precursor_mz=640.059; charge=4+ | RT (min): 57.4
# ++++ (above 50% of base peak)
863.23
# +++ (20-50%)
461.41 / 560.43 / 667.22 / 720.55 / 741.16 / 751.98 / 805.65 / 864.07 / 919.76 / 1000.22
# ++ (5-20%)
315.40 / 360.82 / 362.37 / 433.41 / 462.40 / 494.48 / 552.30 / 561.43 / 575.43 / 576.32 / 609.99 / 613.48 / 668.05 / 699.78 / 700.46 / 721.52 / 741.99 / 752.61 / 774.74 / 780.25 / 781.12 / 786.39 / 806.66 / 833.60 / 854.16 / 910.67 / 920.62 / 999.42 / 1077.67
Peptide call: [+304.2054]-GVVC[+57.0215]IDEFDK[+304.2054]M[+15.9949]SDM[+15.9949]DR
Match confidence: near certain, 99%
Could also be: none
Monoisotopic mass: 2556.2120 Da
Backbone bonds with an ion: 11 of 15
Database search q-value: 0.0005
Residues whose order the peaks leave open: M11-S12, D13-R16
Matched peaks: 552.30: y4, 786.39: y6, 609.99: y7^2, 667.22: y8^2, 741.16: y9^2, 494.48: y9^3, 805.65: y10^2, 863.23: y11^2, 919.76: y12^2, 999.42: y13^2, 699.78: y14^3, 362.37: b1, 461.41: b2, 560.43: b3, 720.55: b4, 360.82: b4^2, 833.60: b5, 1077.67: b7, 854.16: y11-H2O^2, 910.67: y12-H2O^2, 433.41: a2, 462.40: b2 M+1, 561.43: b3 M+1, 721.52: b4 M+1

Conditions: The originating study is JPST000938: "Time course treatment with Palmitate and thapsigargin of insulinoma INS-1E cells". Sampled organism(s): Rattus rattus. The sample: material: INS-1E insulinoma cells; strain: INS-1E. Peptides were produced with trypsin as the protease. For these measurements the instrument was LTQ Orbitrap Velos and fragmentation was done by CID. MS2 resolution: low (0.5 m/z tolerance).